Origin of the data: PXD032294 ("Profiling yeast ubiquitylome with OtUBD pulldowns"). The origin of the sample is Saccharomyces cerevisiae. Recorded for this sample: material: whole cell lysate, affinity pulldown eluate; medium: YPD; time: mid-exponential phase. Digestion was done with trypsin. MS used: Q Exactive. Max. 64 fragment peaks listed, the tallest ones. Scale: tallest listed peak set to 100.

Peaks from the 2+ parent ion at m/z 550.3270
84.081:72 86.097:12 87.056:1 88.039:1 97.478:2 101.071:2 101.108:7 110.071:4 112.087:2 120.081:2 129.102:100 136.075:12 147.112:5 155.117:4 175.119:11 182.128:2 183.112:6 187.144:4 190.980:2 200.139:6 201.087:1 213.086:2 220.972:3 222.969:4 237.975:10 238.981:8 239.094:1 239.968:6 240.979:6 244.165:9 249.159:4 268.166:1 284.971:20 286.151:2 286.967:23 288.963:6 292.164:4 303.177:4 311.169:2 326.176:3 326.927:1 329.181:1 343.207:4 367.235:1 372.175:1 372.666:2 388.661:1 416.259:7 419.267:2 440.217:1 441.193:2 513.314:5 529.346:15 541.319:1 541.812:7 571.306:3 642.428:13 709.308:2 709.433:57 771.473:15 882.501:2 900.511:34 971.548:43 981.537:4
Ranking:
#1 KAEEILLQR (very strong)
PTMs: none
Monoisotopic mass: 1098.6397 Da
Precursor mass error: -0.2 ppm
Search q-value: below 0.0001
Source protein: Essential for maintenance of the cell wall protein 1 (EMW1, P42842)
Annotated peaks: 84.081 = imm. K-NH3, 86.097 = imm. L/I, 101.071 = imm. Q, 101.108 = a1+, 112.087 = imm. R-NH3, 175.119 = y1+, 182.128 = b2-H2O+, 183.112 = b2-NH3+, 200.139 = b2+, 286.151 = y2-NH3+, 303.177 = y2+, 311.169 = b3-H2O+, 329.181 = b3+, 372.175 = EEI internal, 416.259 = y3+, 440.217 = b4-H2O+, 441.193 = b4-NH3+, 529.346 = y4+, 541.319 = precursor-H2O++, 541.812 = precursor-NH3++, 571.306 = b5+, 642.428 = y5+, 771.473 = y6+, 882.501 = y7-H2O+, 900.511 = y7+, 971.548 = y8+